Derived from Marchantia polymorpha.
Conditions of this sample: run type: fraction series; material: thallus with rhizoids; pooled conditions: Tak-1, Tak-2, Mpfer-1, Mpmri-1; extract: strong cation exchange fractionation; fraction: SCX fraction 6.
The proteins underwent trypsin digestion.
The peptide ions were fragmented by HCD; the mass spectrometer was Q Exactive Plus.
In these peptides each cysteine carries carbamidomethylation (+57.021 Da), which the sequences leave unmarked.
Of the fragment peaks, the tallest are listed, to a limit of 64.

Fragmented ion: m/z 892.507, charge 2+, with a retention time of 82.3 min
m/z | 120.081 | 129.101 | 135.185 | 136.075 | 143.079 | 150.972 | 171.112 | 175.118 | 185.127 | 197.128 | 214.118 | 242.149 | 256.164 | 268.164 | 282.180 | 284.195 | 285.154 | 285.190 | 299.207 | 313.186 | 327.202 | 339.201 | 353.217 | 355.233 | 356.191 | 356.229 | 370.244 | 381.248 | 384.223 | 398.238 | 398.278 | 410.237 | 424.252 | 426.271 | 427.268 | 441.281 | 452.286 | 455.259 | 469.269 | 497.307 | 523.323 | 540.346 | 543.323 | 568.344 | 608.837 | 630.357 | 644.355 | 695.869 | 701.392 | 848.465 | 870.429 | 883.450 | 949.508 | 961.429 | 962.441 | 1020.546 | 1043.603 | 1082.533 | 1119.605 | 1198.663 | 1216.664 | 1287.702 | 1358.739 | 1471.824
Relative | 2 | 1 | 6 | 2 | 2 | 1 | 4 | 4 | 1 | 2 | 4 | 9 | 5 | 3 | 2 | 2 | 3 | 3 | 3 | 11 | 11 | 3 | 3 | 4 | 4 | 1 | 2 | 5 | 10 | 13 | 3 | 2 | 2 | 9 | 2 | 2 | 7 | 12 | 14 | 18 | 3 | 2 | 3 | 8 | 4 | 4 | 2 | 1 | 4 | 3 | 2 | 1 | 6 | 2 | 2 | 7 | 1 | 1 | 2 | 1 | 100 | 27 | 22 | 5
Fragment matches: y1 (175.118), y5 (543.323), y6 (630.357), y7 (701.392), y8 (848.465), y9 (949.508), y10 (1020.546), y11 (1119.605), y12 (1216.664), y12 2+ (608.837), y13 (1287.702), y13 2+ (644.355), y14 (1358.739), y15 (1471.824), b2 (171.112), b3 (242.149), b4 (313.186), b5 (426.271), b6 (497.307), b7 (568.344), y12-H2O (1198.663), a4 (285.190), a5 (398.278), a7 (540.346), internal-AA (143.079), internal-AL (185.127), internal-PV (197.128), internal-AAA (214.118), internal-AAL (256.164), internal-APV (268.164), internal-AAAL (327.202), internal-AAPV (339.201), internal-LAAP (353.217), imm. F (120.081)
Match: VAAALAAPVATFASPTAVR (0.99)
Modified residues: none
Calculated monoisotopic mass: 1782.9992 Da
Explained intensity: 72%
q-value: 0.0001